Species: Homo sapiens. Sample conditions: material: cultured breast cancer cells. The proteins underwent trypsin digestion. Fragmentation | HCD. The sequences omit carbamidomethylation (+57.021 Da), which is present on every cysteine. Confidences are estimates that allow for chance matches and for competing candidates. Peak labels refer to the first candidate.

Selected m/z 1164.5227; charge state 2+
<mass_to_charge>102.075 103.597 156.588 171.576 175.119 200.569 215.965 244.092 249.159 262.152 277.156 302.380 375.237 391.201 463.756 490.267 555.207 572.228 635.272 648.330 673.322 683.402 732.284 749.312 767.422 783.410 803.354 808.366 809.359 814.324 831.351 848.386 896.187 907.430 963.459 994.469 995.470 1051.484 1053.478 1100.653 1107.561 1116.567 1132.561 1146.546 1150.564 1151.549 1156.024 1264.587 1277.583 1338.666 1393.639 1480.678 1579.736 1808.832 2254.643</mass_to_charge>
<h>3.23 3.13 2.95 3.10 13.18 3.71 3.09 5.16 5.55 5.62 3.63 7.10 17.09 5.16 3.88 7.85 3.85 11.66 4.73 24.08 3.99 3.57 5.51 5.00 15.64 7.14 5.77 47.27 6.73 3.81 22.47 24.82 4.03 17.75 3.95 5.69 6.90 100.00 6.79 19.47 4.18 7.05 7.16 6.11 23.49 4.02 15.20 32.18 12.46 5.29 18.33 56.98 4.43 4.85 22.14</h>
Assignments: {"175.119": "y1", "262.152": "y2", "375.237": "y3", "490.267": "y4", "648.330": "y6", "808.366": "y7", "907.430": "y8", "994.469": "y9", "1051.484": "y10", "1150.564": "y11", "1264.587": "y12", "1393.639": "y13", "1480.678": "y14", "1579.736": "y15", "1808.832": "y17", "277.156": "b2", "391.201": "b3", "635.272": "b5", "749.312": "b6", "848.386": "b7", "1277.583": "b11", "1132.561": "y11-H2O", "732.284": "b6-NH3", "831.351": "b7-NH3", "249.159": "a2", "1156.024": "parent-NH3²⁺", "244.092": "int(NE)", "995.470": "y9 M+1"}
ID: LYNEDNVSENVGSVCGTDLSR [high]
Chemical formula: C94H150N28O39S | Calculated mass: 2327.0336 Da | Precursor error: -1.2 ppm | Protein match: Cyclin-I (CCNI, Q14094) | Location: 340-360 | Measured neutral mass: 2327.031 Da | Order taken from the database: L1-Y2, G16-T17